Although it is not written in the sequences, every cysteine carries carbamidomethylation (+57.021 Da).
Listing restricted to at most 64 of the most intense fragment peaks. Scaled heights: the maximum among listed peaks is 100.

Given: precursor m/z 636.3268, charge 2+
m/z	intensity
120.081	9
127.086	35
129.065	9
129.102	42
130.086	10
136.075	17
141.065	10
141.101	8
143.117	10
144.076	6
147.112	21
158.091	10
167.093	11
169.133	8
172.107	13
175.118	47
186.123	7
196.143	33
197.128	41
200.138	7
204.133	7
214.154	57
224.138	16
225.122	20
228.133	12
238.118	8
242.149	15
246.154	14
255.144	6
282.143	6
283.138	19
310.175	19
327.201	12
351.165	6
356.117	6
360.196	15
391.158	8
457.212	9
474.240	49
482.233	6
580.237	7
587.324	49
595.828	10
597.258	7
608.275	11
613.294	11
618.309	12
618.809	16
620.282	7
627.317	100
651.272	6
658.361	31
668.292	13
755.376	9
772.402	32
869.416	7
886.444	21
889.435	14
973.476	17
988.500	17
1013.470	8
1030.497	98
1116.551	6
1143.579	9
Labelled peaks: 627.317 precursor-18^2+; 1030.497 y10; 214.154 a2; 587.324 y5; 474.240 y4; 175.118 y1; 772.402 y7; 658.361 y6; 886.444 y8; 225.122 b2-17; 973.476 y9; 224.138 b2-18; 360.196 y3; 242.149 b2; 246.154 y2; 668.292 b7-17; 228.133 internal LN; 158.091 y1-17; 755.376 y7-17; 1143.579 y11; 457.212 y4-17; 1013.470 y10-17; 597.258 b6-17; 200.138 internal LN-28; 869.416 y8-17; 282.143 b3-17; 482.233 b5-18
Suggested sequence: QLGSNNALNNAR
Match probability: 0.99
Mods: none; Calculated mass: 1270.6378 Da; Mass error: +1.0 ppm; Bond coverage: 11 of 11; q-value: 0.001; Neutral mass: 1270.639 Da; Residues whose order the peaks leave open: none

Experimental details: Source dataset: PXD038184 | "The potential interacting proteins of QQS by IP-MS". The sample was sourced from Arabidopsis thaliana. Proteolysis: trypsin. The fragmentation method was HCD, and the measurements were made on LTQ.